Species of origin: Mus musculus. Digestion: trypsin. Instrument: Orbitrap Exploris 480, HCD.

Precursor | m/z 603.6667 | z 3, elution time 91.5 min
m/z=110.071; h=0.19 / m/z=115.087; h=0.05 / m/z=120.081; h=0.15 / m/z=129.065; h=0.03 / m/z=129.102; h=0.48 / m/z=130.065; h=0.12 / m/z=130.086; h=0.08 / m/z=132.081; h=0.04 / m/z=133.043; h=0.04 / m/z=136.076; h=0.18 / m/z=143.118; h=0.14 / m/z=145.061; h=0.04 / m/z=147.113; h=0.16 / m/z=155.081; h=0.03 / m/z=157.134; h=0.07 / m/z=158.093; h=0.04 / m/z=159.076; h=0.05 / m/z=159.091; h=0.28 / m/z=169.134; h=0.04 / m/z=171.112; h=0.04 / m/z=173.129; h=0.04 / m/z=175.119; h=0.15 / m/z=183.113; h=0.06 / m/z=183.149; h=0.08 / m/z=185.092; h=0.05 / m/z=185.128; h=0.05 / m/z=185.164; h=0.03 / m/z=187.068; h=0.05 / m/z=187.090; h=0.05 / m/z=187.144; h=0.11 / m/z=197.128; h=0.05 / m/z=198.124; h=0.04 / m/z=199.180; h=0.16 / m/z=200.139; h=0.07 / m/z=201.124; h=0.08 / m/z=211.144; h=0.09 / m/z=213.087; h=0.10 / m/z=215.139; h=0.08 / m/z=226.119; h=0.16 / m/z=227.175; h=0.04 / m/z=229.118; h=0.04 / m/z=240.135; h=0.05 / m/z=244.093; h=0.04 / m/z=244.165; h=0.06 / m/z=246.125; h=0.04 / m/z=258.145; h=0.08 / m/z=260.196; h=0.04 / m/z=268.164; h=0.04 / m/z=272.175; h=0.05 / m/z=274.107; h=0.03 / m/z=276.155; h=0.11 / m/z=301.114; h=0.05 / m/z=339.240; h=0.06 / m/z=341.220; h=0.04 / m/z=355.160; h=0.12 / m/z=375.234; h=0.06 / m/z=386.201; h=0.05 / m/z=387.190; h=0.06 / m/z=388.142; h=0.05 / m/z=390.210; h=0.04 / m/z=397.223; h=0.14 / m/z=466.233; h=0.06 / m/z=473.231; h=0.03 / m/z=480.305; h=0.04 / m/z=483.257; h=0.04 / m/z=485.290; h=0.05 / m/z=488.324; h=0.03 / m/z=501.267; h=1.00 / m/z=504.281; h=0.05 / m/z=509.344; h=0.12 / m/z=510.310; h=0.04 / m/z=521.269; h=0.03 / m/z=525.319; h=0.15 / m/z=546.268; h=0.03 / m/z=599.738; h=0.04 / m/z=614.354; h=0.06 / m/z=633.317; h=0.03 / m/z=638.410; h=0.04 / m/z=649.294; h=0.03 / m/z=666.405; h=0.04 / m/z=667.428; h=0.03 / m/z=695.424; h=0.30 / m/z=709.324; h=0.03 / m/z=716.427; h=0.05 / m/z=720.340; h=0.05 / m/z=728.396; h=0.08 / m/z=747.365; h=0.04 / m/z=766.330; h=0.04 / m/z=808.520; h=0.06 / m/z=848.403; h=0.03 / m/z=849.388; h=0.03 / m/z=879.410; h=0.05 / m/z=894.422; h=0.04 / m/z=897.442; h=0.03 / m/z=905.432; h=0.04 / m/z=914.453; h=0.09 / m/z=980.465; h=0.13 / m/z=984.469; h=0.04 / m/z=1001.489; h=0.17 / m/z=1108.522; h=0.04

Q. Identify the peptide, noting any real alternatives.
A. GIKPIWISGENIPQEK
How sure: 99%
Could also be: none

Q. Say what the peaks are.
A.
y1-H2O 129.102
y1-NH3 130.086
a2 143.118
y1 147.113
imm W 159.091
b2 171.112
y2-H2O 258.145
y2 276.155
internal-GEN 301.114
internal-IKP 339.240
internal-PQE 355.160
y3-H2O 386.201
y3-NH3 387.190
internal-PIW 397.223
y4-H2O 483.257
y4 501.267
b5 509.344
internal-PIWI 510.310
internal-KPIW 525.319
y5 614.354
a6 667.428
b6 695.424
y6 728.396
y8 914.453
y9-NH3 984.469
y9 1001.489

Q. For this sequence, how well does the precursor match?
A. Calc. m/z 603.6684, error -2.7 ppm.

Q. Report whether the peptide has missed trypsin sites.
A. None.